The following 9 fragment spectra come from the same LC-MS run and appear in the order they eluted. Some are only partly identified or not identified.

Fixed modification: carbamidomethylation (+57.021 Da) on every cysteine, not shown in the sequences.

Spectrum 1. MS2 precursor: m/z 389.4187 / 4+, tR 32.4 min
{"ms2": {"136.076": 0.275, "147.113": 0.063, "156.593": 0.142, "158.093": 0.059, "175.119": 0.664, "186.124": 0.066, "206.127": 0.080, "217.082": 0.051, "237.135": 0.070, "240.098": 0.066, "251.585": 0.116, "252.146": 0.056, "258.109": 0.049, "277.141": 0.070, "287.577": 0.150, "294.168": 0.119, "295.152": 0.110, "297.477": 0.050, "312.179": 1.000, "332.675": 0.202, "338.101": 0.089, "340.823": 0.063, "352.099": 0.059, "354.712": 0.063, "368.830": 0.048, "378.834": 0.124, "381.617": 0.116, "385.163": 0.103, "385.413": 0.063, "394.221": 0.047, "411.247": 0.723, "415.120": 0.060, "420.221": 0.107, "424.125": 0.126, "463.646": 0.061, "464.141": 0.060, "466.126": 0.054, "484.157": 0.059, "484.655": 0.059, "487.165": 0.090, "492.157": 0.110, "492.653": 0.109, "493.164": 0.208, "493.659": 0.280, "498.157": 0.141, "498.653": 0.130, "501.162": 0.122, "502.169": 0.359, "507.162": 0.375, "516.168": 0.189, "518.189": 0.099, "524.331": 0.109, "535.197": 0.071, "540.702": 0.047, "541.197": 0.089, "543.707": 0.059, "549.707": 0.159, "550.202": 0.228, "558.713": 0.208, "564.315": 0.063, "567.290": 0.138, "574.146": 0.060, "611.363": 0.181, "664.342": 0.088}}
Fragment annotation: y1 = 175.119, y2 = 312.179, y2++ = 156.593, y3 = 411.247, y3++ = 206.127, y4 = 524.331, y5 = 611.363, y6++ = 354.712, y10+++ = 378.834, b2 = 258.109, b4 = 574.146, y1-NH3 = 158.093, y2-H2O = 294.168, y2-NH3 = 295.152, y3-NH3 = 394.221, b2-H2O = 240.098, prec-NH3++++ = 385.163, int ES = 217.082, int VH = 237.135, Imm-Y = 136.076, prec-NH3++++ isotope = 385.413
Interpretation: QEYDESGPSIVHR + a calcium ion in place of two protons (+37.947 Da) (site open) (fairly confident)
Measured neutral mass: 1553.646 Da

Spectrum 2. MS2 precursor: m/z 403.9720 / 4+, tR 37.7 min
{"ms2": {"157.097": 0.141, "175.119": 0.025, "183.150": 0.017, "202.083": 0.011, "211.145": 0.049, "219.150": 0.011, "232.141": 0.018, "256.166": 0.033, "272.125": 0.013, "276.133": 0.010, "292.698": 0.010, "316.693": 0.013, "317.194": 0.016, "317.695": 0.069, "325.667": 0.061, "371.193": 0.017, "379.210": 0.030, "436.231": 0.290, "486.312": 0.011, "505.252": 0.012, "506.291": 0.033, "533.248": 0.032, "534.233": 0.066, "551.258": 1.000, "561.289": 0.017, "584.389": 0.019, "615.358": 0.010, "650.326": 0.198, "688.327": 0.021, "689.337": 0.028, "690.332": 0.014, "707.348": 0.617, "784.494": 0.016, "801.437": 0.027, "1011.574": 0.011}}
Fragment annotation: y5 = 615.358, y6 = 801.437, y8 = 1011.574, y8++ = 506.291, y3-H2O++ = 157.097
Interpretation: MNDIKPIWQRPSK (leaning)
Measured neutral mass: 1611.859 Da

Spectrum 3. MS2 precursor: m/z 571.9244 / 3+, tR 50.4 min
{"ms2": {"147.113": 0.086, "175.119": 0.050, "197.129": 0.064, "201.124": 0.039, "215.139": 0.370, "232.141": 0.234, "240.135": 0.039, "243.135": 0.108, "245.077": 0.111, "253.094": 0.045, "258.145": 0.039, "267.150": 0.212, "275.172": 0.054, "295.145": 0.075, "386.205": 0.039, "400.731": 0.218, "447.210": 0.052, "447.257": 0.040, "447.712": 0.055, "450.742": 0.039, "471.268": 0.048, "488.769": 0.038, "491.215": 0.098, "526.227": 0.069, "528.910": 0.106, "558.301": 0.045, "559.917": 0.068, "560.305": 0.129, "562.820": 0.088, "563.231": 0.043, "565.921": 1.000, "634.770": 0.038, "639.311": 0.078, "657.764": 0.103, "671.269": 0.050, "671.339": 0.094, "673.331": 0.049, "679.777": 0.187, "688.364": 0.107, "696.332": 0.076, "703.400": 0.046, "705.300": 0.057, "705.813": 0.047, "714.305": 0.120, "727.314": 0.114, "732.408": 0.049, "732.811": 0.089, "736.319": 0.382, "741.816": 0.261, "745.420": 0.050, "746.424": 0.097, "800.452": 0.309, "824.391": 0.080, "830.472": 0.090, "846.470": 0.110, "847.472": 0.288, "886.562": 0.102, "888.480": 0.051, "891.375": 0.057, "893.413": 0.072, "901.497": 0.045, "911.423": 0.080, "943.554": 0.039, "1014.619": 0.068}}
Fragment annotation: nothing assigned
Interpretation: unidentified
Measured neutral mass: 1712.751 Da

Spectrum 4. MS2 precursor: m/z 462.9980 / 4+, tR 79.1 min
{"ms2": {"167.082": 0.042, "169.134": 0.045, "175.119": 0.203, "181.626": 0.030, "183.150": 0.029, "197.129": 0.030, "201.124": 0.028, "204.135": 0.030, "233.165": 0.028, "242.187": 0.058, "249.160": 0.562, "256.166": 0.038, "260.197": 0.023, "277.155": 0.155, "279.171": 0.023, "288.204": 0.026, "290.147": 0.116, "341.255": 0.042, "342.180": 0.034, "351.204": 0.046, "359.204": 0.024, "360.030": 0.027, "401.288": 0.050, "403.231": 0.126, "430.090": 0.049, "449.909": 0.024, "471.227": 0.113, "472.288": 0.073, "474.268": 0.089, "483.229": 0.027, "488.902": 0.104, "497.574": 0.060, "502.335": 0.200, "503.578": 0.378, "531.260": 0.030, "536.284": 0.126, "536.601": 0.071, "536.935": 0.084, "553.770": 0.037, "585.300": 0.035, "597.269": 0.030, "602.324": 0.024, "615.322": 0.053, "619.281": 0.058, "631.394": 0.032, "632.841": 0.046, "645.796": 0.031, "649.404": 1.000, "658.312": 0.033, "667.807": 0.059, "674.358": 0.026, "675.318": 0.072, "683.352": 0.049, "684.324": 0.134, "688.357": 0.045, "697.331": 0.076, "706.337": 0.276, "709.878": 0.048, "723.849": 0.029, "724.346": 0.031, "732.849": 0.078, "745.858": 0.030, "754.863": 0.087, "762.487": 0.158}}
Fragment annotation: nothing assigned
Interpretation: none found
Measured neutral mass: 1847.963 Da

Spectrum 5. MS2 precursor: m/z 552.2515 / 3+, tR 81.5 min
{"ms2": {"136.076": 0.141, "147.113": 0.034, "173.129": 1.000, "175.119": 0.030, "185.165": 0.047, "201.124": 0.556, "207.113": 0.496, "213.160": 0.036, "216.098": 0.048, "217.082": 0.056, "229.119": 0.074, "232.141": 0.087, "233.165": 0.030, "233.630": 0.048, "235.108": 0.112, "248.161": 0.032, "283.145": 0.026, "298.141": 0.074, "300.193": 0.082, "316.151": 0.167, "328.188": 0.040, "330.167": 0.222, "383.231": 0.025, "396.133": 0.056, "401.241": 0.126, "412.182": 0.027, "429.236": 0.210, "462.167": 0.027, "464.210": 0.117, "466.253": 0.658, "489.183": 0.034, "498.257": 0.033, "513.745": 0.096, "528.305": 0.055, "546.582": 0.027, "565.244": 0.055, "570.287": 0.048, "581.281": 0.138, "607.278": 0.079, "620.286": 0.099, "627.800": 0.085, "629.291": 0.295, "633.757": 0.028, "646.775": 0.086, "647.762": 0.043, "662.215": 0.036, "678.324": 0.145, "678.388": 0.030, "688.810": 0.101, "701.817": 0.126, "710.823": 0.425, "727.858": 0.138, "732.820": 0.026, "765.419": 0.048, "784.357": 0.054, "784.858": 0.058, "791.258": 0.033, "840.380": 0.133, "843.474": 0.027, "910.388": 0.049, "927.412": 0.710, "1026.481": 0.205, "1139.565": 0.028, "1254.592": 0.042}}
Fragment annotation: y1 = 147.113, y2 = 248.161, y6 = 678.388, y7 = 765.419, y11++ = 629.291, y12++ = 710.823, y13++ = 784.357, b2 = 235.108, b5 = 662.215, b6 = 791.258, y11-H2O++ = 620.286, y12-H2O++ = 701.817, a2 = 207.113, int EVS-H2O = 298.141, int EVS = 316.151, Imm-Y = 136.076, y13++ isotope = 784.858
Interpretation: SFYPEEVSSMVLTK, carrying a calcium ion in place of two protons (+37.947 Da) at an undetermined site (fairly confident)
Measured neutral mass: 1653.733 Da

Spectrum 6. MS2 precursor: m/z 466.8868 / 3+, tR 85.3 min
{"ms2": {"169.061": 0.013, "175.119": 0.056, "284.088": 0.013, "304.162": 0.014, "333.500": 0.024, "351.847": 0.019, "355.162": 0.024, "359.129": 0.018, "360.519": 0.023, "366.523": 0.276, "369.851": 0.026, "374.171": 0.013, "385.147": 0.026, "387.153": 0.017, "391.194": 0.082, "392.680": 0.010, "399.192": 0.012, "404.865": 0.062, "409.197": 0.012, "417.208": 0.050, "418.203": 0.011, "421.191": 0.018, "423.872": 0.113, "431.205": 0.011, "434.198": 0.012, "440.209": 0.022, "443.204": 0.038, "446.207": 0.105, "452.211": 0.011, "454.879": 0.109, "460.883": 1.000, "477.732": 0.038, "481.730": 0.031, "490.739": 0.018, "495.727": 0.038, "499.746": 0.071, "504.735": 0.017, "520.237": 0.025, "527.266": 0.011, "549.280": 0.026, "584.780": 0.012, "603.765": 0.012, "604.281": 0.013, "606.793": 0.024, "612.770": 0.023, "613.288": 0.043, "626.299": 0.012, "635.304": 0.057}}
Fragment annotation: y1 = 175.119, y2 = 304.162, y3 = 391.194, y6++ = 392.680, y7++ = 443.204, y8++ = 499.746, y9++ = 549.280, y9+++ = 366.523, y10++ = 606.793, y10+++ = 404.865, y11++ = 635.304, y11+++ = 423.872, y3-NH3 = 374.171, y7-H2O++ = 434.198, y8-H2O++ = 490.739, y11-H2O++ = 626.299, b2-H2O = 169.061, b3-H2O = 284.088, prec-H2O+++ = 460.883
Interpretation: EGDVLTLLESER, carrying a calcium ion in place of two protons (+37.947 Da) at an undetermined site (fairly confident)
Measured neutral mass: 1397.639 Da

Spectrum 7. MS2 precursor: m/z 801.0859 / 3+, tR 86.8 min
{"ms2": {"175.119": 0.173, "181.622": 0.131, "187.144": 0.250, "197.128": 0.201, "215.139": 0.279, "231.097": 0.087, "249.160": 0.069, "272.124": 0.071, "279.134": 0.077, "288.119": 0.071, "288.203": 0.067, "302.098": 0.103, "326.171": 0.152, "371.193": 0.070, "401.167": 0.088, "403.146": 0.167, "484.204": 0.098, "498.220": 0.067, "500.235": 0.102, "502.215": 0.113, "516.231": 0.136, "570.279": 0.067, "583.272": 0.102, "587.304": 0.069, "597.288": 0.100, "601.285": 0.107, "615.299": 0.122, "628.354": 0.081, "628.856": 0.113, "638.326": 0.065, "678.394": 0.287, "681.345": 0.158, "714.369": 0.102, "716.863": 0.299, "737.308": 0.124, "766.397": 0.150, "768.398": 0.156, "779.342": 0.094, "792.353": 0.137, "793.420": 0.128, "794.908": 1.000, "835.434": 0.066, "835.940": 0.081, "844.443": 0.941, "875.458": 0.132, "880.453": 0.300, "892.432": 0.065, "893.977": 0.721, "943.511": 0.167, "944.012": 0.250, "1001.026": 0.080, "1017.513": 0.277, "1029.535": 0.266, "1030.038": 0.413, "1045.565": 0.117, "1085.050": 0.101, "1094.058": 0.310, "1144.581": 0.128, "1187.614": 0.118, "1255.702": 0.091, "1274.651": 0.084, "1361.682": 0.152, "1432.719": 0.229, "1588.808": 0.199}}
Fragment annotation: y1 = 175.119, y6 = 678.394, y7 = 793.420, y8 = 880.453, y9 = 1017.513, y11 = 1187.614, y12 = 1274.651, y13 = 1361.682, y13++ = 681.345, y14 = 1432.719, y14++ = 716.863, y15++ = 766.397, y16 = 1588.808, y16++ = 794.908, y17++ = 844.443, y18++ = 893.977, y19++ = 943.511, y20++ = 1001.026, y21++ = 1029.535, y22++ = 1094.058, y23++ = 1144.581, b2 = 215.139, b5 = 516.231, b6 = 615.299, b7 = 714.369, y17-H2O++ = 835.434, y22-H2O++ = 1085.050, b2-H2O = 197.128, b3-H2O = 326.171, b5-H2O = 498.220, b6-H2O = 597.288, a2 = 187.144, a6 = 587.304, int TE = 231.097, int GDV = 272.124, int TEG = 288.119, int EGD = 302.098, int GDVV = 371.193, int EGDV = 401.167, int TEGD = 403.146, y17-H2O++ isotope = 835.940, y19++ isotope = 944.012, y21++ isotope = 1030.038
Interpretation: ITEGDVVVGVASSGLHSN[Deamidated]GFSLVR (confident)
Measured neutral mass: 2400.236 Da

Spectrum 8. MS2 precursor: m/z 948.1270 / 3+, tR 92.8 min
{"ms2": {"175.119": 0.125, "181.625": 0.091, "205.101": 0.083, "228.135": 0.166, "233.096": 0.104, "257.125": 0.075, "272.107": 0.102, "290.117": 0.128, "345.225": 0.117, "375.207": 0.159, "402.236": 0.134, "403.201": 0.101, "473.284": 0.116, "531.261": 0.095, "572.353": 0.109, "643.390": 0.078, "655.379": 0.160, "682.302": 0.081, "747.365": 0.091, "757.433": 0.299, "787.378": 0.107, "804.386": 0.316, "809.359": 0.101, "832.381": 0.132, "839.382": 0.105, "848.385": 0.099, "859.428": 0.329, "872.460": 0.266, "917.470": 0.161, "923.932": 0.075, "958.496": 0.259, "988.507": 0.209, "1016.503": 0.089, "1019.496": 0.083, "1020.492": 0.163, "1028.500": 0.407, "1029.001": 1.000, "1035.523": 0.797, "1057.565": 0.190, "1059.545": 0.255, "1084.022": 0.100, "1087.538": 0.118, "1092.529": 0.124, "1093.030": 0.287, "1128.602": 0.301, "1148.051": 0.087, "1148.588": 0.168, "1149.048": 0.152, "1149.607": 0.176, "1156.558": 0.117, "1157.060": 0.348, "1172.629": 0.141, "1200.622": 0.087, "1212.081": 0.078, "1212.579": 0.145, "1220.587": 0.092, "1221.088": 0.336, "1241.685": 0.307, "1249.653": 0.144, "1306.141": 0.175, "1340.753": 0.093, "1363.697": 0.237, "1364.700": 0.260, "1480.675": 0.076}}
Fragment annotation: nothing assigned
Interpretation: unassigned
Measured neutral mass: 2841.359 Da

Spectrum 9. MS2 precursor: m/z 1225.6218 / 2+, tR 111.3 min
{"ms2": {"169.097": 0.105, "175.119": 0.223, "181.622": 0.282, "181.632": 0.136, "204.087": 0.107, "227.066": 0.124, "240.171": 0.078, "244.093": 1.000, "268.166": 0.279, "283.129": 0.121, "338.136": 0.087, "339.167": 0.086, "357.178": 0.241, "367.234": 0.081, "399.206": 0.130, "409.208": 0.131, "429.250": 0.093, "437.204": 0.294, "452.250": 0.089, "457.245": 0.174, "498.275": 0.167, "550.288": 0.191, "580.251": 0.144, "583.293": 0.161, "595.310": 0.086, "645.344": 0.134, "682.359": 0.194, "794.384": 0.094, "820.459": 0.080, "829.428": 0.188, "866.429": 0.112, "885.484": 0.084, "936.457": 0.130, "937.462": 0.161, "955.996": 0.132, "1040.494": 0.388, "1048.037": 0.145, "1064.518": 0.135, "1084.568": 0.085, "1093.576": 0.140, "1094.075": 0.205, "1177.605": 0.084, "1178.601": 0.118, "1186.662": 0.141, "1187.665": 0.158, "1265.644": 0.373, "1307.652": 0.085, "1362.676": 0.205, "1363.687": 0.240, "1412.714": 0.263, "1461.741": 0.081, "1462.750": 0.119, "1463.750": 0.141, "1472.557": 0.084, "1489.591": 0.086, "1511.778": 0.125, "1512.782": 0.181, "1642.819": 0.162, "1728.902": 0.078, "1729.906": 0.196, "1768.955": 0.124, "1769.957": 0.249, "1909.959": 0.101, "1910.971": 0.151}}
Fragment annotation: y2 = 283.129, y9 = 1040.494, y11 = 1265.644, y12 = 1412.714, y13 = 1511.778, y14 = 1642.819, b2 = 244.093, b3 = 357.178, b20++ = 1084.568, b2-NH3 = 227.066, b3-H2O = 339.167, b4-NH3 = 437.204, int PGL = 268.166, int PGLM = 399.206, int PSPGL = 452.250, int PGLMV = 498.275, int PSPGLM = 583.293, int PPSALE = 595.310, int PGLMVF = 645.344, y13 isotope = 1512.782
Interpretation: DQIPSPGLMVFPKPPSALEYTY (fairly confident)
Measured neutral mass: 2449.229 Da

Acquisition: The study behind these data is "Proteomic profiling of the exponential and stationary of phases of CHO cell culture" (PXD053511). Source organism: Cricetulus griseus. A non-antibody-producing CHO-K1GS cell line was grown in shake flasks to compare the proteome of exponential and stationary growth phases. Cells were harvested at 96 h (exponential, n = 4 flasks) and at 168 h (stationary, n = 4 flasks) after seeding. The sample: strain: CHO-K1GS (non-antibody producing); material: cell pellet; medium: CD FortiCHO with 4 mM L-glutamine; treatment: cycloheximide before harvest; dose: 100 µg/ml for 5 min; time: 96 h (exponential phase). Cleaved with trypsin. Acquisition: HCD on Orbitrap Eclipse.